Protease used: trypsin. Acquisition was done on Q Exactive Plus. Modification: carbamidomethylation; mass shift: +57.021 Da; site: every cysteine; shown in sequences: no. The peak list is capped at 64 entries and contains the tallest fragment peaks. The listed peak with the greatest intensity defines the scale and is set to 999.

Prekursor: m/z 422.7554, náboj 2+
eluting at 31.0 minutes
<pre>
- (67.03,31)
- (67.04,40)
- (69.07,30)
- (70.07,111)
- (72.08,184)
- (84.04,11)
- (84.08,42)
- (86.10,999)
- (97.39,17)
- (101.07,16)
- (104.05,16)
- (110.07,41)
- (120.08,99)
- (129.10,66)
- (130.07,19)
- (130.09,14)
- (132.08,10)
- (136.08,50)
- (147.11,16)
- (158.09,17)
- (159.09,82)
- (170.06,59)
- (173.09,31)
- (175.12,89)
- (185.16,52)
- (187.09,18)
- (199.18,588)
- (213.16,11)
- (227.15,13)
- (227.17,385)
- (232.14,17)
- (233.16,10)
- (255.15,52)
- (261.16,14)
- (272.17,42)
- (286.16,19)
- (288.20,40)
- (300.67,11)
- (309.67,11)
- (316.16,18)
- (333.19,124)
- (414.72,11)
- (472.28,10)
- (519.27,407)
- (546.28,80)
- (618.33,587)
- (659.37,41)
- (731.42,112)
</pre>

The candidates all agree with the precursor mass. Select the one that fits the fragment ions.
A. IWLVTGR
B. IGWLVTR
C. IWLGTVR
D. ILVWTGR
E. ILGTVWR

The answer is D. Matching b and y ions: 4 for A, 2 for B, 2 for C, 8 for D and 5 for E.

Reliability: 99%
Fragment matches:
  175.12 y1
  232.14 y2
  333.19 y3
  519.27 y4
  618.33 y5
  309.67 y5²⁺
  731.42 y6
  227.17 b2
  158.09 y1-NH3
  316.16 y3-NH3
  300.67 y5-H2O²⁺
  199.18 a2
  185.16 internal LV-CO
  213.16 internal LV
  286.16 internal VW
  72.08 immonium V
  86.10 immonium L/I
  159.09 immonium W